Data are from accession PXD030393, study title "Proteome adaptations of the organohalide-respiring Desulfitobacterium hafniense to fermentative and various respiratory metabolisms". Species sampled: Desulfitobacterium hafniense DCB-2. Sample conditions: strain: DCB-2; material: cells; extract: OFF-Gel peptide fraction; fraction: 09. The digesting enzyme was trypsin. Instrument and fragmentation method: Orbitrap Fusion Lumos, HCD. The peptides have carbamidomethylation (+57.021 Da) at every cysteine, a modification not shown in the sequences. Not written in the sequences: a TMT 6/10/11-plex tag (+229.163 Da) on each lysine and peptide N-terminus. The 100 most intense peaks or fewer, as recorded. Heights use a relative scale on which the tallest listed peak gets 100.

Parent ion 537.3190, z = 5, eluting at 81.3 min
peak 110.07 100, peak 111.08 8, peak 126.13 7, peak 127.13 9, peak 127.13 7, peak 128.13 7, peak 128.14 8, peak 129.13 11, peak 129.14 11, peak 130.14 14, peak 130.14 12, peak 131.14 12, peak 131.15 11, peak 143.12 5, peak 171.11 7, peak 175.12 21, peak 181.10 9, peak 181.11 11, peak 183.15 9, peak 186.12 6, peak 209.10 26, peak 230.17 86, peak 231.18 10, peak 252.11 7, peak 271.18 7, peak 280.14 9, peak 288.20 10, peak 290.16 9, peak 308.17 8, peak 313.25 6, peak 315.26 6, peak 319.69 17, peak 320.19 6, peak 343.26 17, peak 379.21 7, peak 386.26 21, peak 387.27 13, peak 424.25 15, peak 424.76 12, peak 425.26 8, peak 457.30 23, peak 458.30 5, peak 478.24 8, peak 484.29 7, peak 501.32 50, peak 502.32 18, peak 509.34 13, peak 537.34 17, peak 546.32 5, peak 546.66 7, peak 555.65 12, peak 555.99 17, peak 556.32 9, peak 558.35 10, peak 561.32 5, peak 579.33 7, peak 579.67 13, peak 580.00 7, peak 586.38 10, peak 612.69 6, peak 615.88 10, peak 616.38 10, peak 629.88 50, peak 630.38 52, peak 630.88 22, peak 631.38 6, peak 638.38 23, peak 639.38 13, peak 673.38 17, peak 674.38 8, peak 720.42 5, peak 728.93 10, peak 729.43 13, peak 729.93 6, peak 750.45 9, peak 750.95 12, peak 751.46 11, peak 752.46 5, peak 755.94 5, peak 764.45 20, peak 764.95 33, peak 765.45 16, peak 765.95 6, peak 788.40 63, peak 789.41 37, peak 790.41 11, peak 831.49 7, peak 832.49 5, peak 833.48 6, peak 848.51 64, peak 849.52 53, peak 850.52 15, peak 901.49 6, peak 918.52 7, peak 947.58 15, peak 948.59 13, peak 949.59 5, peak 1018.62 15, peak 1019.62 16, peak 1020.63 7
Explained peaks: y1 +R = 175.12, y2 +L = 288.20, y3 +V = 387.27, y4 +N = 501.32, y5 +H = 638.38, y5++ = 319.69, y7 +PL = 848.51, y7++ = 424.76, y8 +V = 947.58, y9 +A = 1018.62, b1 +L = 343.26, b2 +N = 457.30, b3 +T = 558.35, b4 +D = 673.38, b5 +D = 788.40, b6 +I = 901.49, b7++ +K = 629.88, b9++ +PT = 728.93, b10++ +A = 764.45, b11+++ +H = 555.65, b12+++ +A = 579.33, y2-NH3 = 271.18, y4-NH3 = 484.29, y7-NH3 = 831.49, a1 = 315.26, internal AV-CO = 143.12, internal AV = 171.11, internal AH-CO = 181.11, internal AH = 209.10, internal HN = 252.11, internal AHA = 280.14, internal HAV = 308.17, internal AHAV = 379.21, internal PTAHA = 478.24, internal PLHNV = 561.32, internal DIK = 586.38, immonium H = 110.07, cleaved tag = 230.17, reporter = 126.13, reporter = 127.13, reporter = 127.13, reporter = 128.13, reporter = 128.14, reporter = 129.13, reporter = 129.14, reporter = 130.14, reporter = 130.14, reporter = 131.14, reporter = 131.15, immonium H 13C = 111.08, cleaved tag 13C = 231.18, y5++ 13C = 320.19, y7++ 13C = 425.26, b2 13C = 458.30, y4 13C = 502.32, b11+++ 13C = 555.99, b11+++ 13C2 = 556.32, b12+++ 13C = 579.67, b12+++ 13C2 = 580.00, b7++ 13C = 630.38, b7++ 13C2 = 630.88, b7++ 13C3 = 631.38, y5 13C = 639.38, b4 13C = 674.38, b9++ 13C = 729.43, b9++ 13C2 = 729.93, b10++ 13C = 764.95, b10++ 13C2 = 765.45, b10++ 13C3 = 765.95, b5 13C = 789.41, b5 13C2 = 790.41, y7-NH3 13C = 832.49, y7 13C = 849.52, y7 13C2 = 850.52, y8 13C = 948.59, y8 13C2 = 949.59, y9 13C = 1019.62, y9 13C2 = 1020.63
Call: LNTDDIKPTAHAVPLHNVLR
ID confidence: confident
Mods: only the fixed ones; Mass error: +7.6 ppm; Bond coverage: 17 of 19; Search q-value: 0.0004; Neutral mass: 2681.559 Da